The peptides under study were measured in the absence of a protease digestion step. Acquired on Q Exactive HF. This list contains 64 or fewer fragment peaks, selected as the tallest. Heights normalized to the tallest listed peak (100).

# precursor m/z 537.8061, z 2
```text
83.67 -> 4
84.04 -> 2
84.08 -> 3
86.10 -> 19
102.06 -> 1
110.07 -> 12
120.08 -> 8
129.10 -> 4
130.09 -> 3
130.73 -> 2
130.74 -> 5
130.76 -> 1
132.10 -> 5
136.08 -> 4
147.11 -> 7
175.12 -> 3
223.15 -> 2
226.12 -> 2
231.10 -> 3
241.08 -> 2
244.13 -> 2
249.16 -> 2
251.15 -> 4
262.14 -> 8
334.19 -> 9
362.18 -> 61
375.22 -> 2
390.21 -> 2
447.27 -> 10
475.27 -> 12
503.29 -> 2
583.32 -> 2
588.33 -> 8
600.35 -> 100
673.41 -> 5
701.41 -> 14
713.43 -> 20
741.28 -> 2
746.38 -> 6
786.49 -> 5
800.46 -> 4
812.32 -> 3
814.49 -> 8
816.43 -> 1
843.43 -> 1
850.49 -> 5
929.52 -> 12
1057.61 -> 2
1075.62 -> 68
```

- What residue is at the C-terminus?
  The residue is arginine (R).

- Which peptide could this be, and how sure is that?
  [Gln->pyro-Glu]-QLHLPLSQR
Probability correct: 99%
Other contenders: nothing close

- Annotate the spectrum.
  84.04 = a1 | 86.10 = immonium L/I | 110.07 = immonium H | 175.12 = y1 | 223.15 = int(LH-28) | 251.15 = int(LH) | 334.19 = a3 | 362.18 = b3 | 390.21 = y3 | 447.27 = a4 | 475.27 = b4 | 503.29 = y4 | 583.32 = y5-17 | 600.35 = y5 | 713.43 = y6 | 850.49 = y7

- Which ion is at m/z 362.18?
  That peak, m/z 362.18, is b3: the first 3 residues (QLH), charge 1+.